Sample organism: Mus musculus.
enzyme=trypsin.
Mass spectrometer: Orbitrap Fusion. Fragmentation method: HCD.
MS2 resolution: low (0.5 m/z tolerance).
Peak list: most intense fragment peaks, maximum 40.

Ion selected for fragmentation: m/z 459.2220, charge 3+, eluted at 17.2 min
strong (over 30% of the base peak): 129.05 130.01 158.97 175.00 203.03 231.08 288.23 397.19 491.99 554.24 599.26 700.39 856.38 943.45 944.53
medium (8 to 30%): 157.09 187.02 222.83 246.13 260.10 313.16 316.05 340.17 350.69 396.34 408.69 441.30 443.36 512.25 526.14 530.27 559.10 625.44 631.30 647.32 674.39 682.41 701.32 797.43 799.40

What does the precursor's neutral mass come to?
Subtract 1.00728 from the m/z and multiply the result by 3: 1374.644 Da.

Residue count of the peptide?
A total of 13 residues.

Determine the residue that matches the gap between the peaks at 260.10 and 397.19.
A residue mass of 137.06, that of histidine (H), matches the observed gap of 137.09.

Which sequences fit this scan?
- VCTESGVTSDHLK: very strong, 99%

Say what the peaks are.
y2 = 260.10 | y3 = 397.19 | y4 = 512.25 | y5 = 599.26 | y6 = 700.39 | y6^2+ = 350.69 | y7 = 799.40 | y8 = 856.38 | y9 = 943.45 | b2 = 203.03 | y1-H2O = 129.05 | a2 = 175.00 | b11^2+ or b6-H2O = 559.10 | y6 iso1 = 701.32 | y9 iso1 = 944.53

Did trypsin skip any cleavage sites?
No, none.

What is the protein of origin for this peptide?
Myotubularin-related protein 5 (Sbf1, Q6ZPE2), residues 837 to 849.

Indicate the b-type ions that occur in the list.
b2.

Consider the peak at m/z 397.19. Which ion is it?
The signal at m/z 397.19 corresponds to y3, namely the last 3 residues (HLK), charge 1+.